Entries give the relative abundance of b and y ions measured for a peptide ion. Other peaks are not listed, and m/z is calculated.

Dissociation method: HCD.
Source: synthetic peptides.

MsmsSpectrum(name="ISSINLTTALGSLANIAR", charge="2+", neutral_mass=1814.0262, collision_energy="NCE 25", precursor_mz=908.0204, Mz=np.array([175.119, 201.123, 246.156, 288.155, 359.240, 401.239, 473.283, 515.282, 544.320, 628.366, 657.404, 729.414, 744.436, 801.458, 807.962, 830.462, 851.478, 901.499, 914.542, 985.579, 1014.583, 1071.604, 1086.627, 1187.674, 1300.758, 1414.801]), relInt=np.array([7.21, 3.90, 10.80, 6.71, 3.68, 4.30, 13.81, 18.30, 17.30, 19.26, 10.05, 7.40, 20.83, 100.00, 2.54, 3.02, 2.94, 15.20, 60.21, 38.38, 11.75, 3.54, 50.39, 74.56, 20.09, 33.06]), annotation=["y1", "b2", "y2", "b3", "y3", "b4", "y4", "b5", "y5", "b6", "y6", "b7", "y7", "y8", "y16²⁺", "b8", "y17²⁺", "b9", "y9", "y10", "b10", "b11", "y11", "y12", "y13", "y14"])

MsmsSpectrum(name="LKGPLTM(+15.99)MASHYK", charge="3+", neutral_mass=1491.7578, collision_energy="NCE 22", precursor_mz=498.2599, Mz=np.array([147.113, 224.121, 242.186, 299.208, 305.700, 310.176, 368.676, 379.217, 396.261, 442.194, 444.738, 447.235, 480.256, 492.717, 509.345, 534.267, 592.302, 597.786, 605.304, 610.392, 626.297, 673.833, 690.344, 736.345, 757.428, 883.380, 984.428]), relInt=np.array([4.39, 0.51, 16.24, 0.87, 0.91, 4.03, 1.97, 7.03, 0.55, 6.10, 2.09, 1.21, 4.93, 6.00, 2.02, 10.62, 2.86, 6.39, 11.00, 2.36, 100.00, 2.85, 15.49, 11.33, 3.23, 3.00, 1.29]), annotation=["y1", "y3²⁺", "b2", "b3", "b6²⁺", "y2", "y6²⁺", "b7²⁺", "b4", "y7²⁺", "b8²⁺", "y3", "b9²⁺", "y8²⁺", "b5", "y4", "b11²⁺", "y10²⁺", "y5", "b6", "y11²⁺", "b12²⁺", "y12²⁺", "y6", "b7", "y7", "y8"])

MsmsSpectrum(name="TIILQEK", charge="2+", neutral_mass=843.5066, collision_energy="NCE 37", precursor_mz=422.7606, Mz=np.array([147.113, 215.139, 259.153, 276.155, 328.223, 404.214, 517.298, 630.382, 743.466]), relInt=np.array([36.01, 64.21, 6.23, 71.00, 2.12, 51.27, 100.00, 90.62, 4.23]), annotation=["y1", "b2", "y4²⁺", "y2", "b3", "y3", "y4", "y5", "y6"])

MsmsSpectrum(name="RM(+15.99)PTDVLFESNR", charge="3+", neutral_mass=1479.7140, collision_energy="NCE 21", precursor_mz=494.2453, Mz=np.array([175.119, 289.162, 309.139, 326.656, 358.673, 376.194, 383.198, 415.215, 488.750, 502.244, 505.237, 553.271, 617.271, 652.305, 716.340, 765.389, 829.424, 864.457, 976.492]), relInt=np.array([0.60, 2.56, 3.57, 32.30, 14.58, 21.91, 11.53, 14.61, 7.14, 0.95, 48.27, 3.44, 27.44, 100.00, 88.67, 16.59, 45.97, 0.57, 2.45]), annotation=["y1", "y2", "b5²⁺", "y5²⁺", "b6²⁺", "y3", "y6²⁺", "b7²⁺", "b8²⁺", "b4", "y4", "b9²⁺", "b5", "y5", "b6", "y6", "b7", "y7", "b8"])

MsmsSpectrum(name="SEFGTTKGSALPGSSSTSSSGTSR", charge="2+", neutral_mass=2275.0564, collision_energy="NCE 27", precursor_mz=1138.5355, Mz=np.array([623.267, 751.362, 808.384, 827.406, 877.929, 895.416, 956.428, 956.964, 957.440, 966.453, 1030.498, 1079.537, 1100.481, 1197.534, 1310.618, 1381.655, 1407.675, 1468.687, 1525.709, 1653.804]), relInt=np.array([4.36, 3.48, 5.69, 9.91, 6.37, 6.09, 4.86, 5.79, 4.98, 11.72, 32.10, 41.55, 3.42, 100.00, 18.71, 8.07, 4.12, 7.98, 30.32, 4.43]), annotation=["b6", "b7", "b8", "y18²⁺", "y19²⁺", "b9", "y10", "y21²⁺", "b21²⁺", "b10", "y22²⁺", "b11", "y12", "y13", "y14", "y15", "b15", "y16", "y17", "y18"])

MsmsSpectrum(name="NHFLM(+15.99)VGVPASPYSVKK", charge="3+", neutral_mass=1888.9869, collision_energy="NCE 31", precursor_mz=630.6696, Mz=np.array([147.113, 252.109, 275.208, 330.152, 361.216, 379.686, 399.178, 404.732, 408.197, 457.731, 461.308, 488.777, 506.258, 512.262, 659.297, 721.424, 758.365, 808.456, 815.387, 879.493, 914.455, 976.546, 1075.615]), relInt=np.array([5.33, 7.13, 1.68, 20.07, 1.54, 6.74, 10.55, 3.78, 20.15, 1.19, 3.39, 57.62, 1.60, 14.56, 35.89, 22.90, 13.60, 26.56, 58.01, 17.57, 33.50, 100.00, 1.86]), annotation=["y1", "b2", "y2", "b5²⁺", "y6²⁺", "b6²⁺", "b3", "y7²⁺", "b7²⁺", "b8²⁺", "y4", "y9²⁺", "b9²⁺", "b4", "b5", "y6", "b6", "y7", "b7", "y8", "b8", "y9", "y10"])

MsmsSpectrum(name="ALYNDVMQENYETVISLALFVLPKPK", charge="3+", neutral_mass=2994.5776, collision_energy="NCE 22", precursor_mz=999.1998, Mz=np.array([185.128, 244.166, 348.192, 462.235, 469.313, 577.262, 582.397, 606.889, 676.330, 681.466, 807.371, 828.534, 909.542, 941.618, 966.564, 1012.655, 1031.085, 1064.472, 1095.115, 1160.635, 1210.169, 1212.771, 1267.682, 1324.704, 1406.235]), relInt=np.array([8.56, 5.26, 11.32, 6.82, 12.63, 19.07, 7.04, 3.14, 31.45, 3.69, 11.44, 10.51, 5.33, 3.85, 14.87, 3.31, 33.08, 3.88, 53.32, 100.00, 21.28, 5.33, 21.69, 18.52, 7.65]), annotation=["b2", "y2", "b3", "b4", "y4", "b5", "y5", "y11²⁺", "b6", "y6", "b7", "y7", "y16²⁺", "y8", "y17²⁺", "y9", "y18²⁺", "b9", "y19²⁺", "y20²⁺", "y21²⁺", "y11", "y22²⁺", "y23²⁺", "y24²⁺"])

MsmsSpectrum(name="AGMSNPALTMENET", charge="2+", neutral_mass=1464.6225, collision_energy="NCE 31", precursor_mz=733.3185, Mz=np.array([120.066, 129.066, 260.106, 347.138, 363.151, 461.181, 558.234, 629.271, 742.355, 843.403, 908.403, 974.443]), relInt=np.array([23.30, 10.62, 97.82, 68.64, 21.39, 100.00, 26.85, 72.18, 69.24, 33.15, 36.17, 32.04]), annotation=["y1", "b2", "b3", "b4", "y3", "b5", "b6", "b7", "b8", "b9", "y8", "b10"])

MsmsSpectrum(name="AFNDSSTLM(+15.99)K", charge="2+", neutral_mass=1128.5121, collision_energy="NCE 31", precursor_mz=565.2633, Mz=np.array([147.113, 219.113, 294.148, 333.156, 407.232, 448.183, 456.211, 508.280, 529.745, 535.215, 595.312, 682.344, 797.371, 911.414, 1058.482]), relInt=np.array([10.77, 46.95, 22.08, 6.21, 10.05, 5.65, 2.66, 10.55, 9.96, 0.82, 24.16, 42.31, 40.70, 100.00, 1.98]), annotation=["y1", "b2", "y2", "b3", "y3", "b4", "y8²⁺", "y4", "y9²⁺", "b5", "y5", "y6", "y7", "y8", "y9"])

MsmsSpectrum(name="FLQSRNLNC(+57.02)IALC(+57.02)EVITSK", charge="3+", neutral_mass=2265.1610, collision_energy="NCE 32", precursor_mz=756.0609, Mz=np.array([147.113, 234.145, 261.160, 335.193, 389.218, 418.713, 448.277, 487.264, 547.345, 567.280, 632.352, 659.340, 676.388, 746.394, 836.418, 859.478, 939.482, 949.502, 973.521, 1003.512, 1020.539, 1246.636, 1293.654, 1317.673, 1430.757]), relInt=np.array([23.60, 21.06, 33.59, 51.27, 6.23, 8.04, 36.99, 14.87, 19.15, 53.76, 9.04, 10.94, 25.32, 8.73, 77.34, 24.16, 22.07, 64.79, 39.43, 32.84, 100.00, 9.84, 6.20, 17.11, 8.34]), annotation=["y1", "y2", "b2", "y3", "b3", "y7²⁺", "y4", "b8²⁺", "y5", "b9²⁺", "b5", "b11²⁺", "y6", "b6", "y7", "b7", "y16²⁺", "y8", "b8", "y17²⁺", "y9", "b10", "y11", "b11", "b12"])

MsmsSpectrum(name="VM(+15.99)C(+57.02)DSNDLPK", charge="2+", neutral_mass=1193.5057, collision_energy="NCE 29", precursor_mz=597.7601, Mz=np.array([147.113, 244.166, 247.111, 357.250, 407.142, 472.277, 474.708, 522.169, 548.226, 586.320, 673.352, 723.244, 788.378, 838.271, 948.409, 951.355, 1095.445]), relInt=np.array([7.45, 68.90, 30.49, 14.32, 4.26, 3.59, 3.88, 2.04, 40.16, 4.13, 19.30, 0.55, 23.22, 4.38, 100.00, 2.16, 7.75]), annotation=["y1", "y2", "b2", "y3", "b3", "y4", "y8²⁺", "b4", "y9²⁺", "y5", "y6", "b6", "y7", "b7", "y8", "b8", "y9"])

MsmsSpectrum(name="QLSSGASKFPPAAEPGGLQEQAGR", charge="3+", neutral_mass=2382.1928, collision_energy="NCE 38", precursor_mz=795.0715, Mz=np.array([175.119, 232.140, 242.150, 303.178, 329.182, 401.214, 416.214, 431.236, 506.762, 544.273, 560.279, 631.305, 642.321, 688.337, 690.847, 739.373, 759.400, 763.386, 801.421, 858.443, 906.468, 915.464, 1003.521, 1012.517, 1141.560, 1212.597, 1283.634, 1371.690, 1380.687, 1477.739]), relInt=np.array([20.70, 8.24, 17.71, 12.93, 14.81, 2.47, 2.26, 18.76, 32.35, 3.77, 22.96, 3.23, 2.27, 27.32, 3.03, 19.59, 3.17, 2.15, 7.65, 16.98, 13.02, 41.94, 2.58, 100.00, 8.00, 6.28, 5.44, 4.27, 9.39, 18.10]), annotation=["y1", "y2", "b2", "y3", "b3", "y7²⁺", "b4", "y4", "y10²⁺", "b6", "y5", "b7", "y13²⁺", "y6", "y14²⁺", "y15²⁺", "b8", "b16²⁺", "y7", "y8", "b9", "y9", "b10", "y10", "y11", "y12", "y13", "b14", "y14", "y15"])

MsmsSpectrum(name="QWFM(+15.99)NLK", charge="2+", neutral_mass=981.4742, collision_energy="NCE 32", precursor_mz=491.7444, Mz=np.array([147.113, 260.197, 315.145, 334.675, 374.240, 462.214, 521.275, 668.344, 723.292, 836.376, 854.423]), relInt=np.array([39.79, 18.97, 4.57, 18.38, 36.57, 1.23, 55.18, 100.00, 0.96, 4.20, 7.81]), annotation=["y1", "y2", "b2", "y5²⁺", "y3", "b3", "y4", "y5", "b5", "b6", "y6"])

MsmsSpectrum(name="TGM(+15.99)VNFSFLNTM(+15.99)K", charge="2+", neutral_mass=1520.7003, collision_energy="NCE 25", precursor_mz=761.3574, Mz=np.array([147.113, 294.148, 306.112, 395.196, 405.180, 509.239, 519.223, 622.323, 666.292, 682.323, 769.391, 856.423, 900.392, 1003.492, 1117.535, 1216.603]), relInt=np.array([14.16, 6.95, 66.85, 18.01, 24.74, 35.77, 20.25, 30.32, 30.25, 25.90, 29.76, 100.00, 3.91, 50.88, 79.93, 35.42]), annotation=["y1", "y2", "b3", "y3", "b4", "y4", "b5", "y5", "b6", "y11²⁺", "y6", "y7", "b8", "y8", "y9", "y10"])